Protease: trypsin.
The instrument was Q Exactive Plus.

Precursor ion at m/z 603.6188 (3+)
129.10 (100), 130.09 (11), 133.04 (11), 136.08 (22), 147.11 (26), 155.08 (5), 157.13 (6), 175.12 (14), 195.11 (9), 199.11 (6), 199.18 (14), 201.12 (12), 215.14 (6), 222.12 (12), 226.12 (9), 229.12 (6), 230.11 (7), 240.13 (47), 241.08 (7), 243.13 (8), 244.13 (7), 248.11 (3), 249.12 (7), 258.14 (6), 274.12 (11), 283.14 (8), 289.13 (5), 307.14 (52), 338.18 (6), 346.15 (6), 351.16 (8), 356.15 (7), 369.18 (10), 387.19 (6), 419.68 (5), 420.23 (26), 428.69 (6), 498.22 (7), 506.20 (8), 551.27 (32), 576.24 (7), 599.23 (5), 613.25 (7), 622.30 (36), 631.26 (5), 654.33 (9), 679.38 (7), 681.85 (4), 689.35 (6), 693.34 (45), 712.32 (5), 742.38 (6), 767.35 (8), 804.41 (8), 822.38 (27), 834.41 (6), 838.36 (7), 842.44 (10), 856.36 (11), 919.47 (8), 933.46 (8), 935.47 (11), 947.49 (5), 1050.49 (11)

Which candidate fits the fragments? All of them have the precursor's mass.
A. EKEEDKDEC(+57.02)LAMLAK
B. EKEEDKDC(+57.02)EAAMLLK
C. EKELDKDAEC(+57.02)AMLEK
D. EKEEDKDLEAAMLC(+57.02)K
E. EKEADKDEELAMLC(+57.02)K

The answer is D, EKEEDKDLEAAMLC(+57.02)K. Count of matched b and y ions: 6 for A, 6 for B, 4 for C, 11 for D and 7 for E.

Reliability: confident
Peak labels:
  129.10 y1-H2O
  130.09 y1-NH3
  133.04 imm C(cam)
  147.11 y1
  201.12 int(DL-CO)
  215.14 int(LE-CO)
  229.12 int(DL)
  240.13 b2-H2O
  243.13 int(LE)
  244.13 int(DK)
  258.14 b2
  274.12 int(LC(+57.02))
  289.13 y2-H2O
  307.14 y2
  369.18 b3-H2O
  387.19 b3
  420.23 y3
  428.69 b7-H2O++
  498.22 b4-H2O
  551.27 y4
  613.25 b5-H2O
  622.30 y5
  693.34 y6
  767.35 y13-H2O++
  822.38 y7
  856.36 b7-H2O
  935.47 y8
  1050.49 y9